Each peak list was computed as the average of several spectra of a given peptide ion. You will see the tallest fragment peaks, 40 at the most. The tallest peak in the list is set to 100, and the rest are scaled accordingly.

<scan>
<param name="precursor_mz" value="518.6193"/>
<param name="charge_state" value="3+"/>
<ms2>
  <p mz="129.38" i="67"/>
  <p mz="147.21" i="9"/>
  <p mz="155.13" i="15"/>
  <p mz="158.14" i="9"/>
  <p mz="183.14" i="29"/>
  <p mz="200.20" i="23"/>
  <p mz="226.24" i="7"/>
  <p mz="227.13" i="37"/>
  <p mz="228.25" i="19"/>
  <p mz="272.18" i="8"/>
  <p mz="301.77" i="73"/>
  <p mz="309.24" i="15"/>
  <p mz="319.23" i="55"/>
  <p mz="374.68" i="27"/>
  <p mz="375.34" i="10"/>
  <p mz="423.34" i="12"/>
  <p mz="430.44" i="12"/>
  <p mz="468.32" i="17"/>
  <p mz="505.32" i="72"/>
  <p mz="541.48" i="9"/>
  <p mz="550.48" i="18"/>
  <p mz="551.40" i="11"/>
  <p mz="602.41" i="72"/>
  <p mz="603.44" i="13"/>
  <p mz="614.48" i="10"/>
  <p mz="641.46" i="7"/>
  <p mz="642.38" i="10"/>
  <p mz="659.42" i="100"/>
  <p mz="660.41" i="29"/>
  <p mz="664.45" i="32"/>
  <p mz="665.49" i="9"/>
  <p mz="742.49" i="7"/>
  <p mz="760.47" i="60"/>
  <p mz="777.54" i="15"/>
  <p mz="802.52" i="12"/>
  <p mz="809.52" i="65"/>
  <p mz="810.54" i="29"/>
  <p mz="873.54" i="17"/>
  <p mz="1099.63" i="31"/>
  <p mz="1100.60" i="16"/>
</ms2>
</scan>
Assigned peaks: 319.23: y3, 505.32: y4, 602.41: y5, 301.77: y5²⁺, 659.42: y6, 760.47: y7, 873.54: y8, 1099.63: y10, 550.48: y10²⁺, 614.48: y11²⁺, 158.14: y1-NH3, 641.46: y6-H2O, 642.38: y6-NH3, 742.49: y7-H2O, 541.48: y10-H2O²⁺, 309.24: b3-H2O, 777.54: b7-NH3, 200.20: a2, 603.44: y5 iso1, 660.41: y6 iso1, 1100.60: y10 iso1
Match: QVVKPELTGPWGSR (high)
Formula: C70H112N20O20
Bonds covered: 8 of 13
Residues whose order the peaks leave open: Q1-V3, P5-E6, G12-R14

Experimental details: In terms of species, the sample is from Zea mays. Spectra were acquired by HCD fragmentation. Fragment masses are of low resolution, good to about 0.5 m/z.